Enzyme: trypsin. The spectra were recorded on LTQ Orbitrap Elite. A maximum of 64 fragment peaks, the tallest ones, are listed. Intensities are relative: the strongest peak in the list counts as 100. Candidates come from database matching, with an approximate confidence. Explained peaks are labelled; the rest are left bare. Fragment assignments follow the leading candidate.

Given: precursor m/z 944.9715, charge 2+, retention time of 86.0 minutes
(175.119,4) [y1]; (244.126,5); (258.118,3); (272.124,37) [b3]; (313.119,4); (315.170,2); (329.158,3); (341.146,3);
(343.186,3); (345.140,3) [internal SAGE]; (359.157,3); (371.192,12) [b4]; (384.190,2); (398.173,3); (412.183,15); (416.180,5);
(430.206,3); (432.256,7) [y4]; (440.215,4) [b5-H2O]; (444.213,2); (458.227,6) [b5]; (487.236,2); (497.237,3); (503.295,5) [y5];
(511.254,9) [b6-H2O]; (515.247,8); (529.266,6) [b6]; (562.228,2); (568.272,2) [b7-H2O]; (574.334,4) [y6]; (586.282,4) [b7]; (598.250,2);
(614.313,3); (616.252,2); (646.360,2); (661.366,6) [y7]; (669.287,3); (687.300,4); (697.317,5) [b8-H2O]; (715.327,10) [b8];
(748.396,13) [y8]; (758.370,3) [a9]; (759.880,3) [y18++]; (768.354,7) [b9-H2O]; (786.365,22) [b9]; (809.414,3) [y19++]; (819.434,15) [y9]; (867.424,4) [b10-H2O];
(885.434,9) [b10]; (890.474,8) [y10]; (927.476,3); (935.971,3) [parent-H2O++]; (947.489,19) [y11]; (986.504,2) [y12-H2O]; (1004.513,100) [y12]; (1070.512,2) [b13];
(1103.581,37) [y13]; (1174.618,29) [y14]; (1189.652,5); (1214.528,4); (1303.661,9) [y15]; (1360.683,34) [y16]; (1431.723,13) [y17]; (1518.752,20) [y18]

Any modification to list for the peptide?
No reportable modification.

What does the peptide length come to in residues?
Residues: 22.

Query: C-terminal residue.
R (arginine).

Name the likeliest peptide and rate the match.
DGVVSAGEAVGGAASSAAGTVR
Confidence in the match: 0.99

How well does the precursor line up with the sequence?
Taking 944.9716 as the calculated m/z, the error equals -0.1 ppm.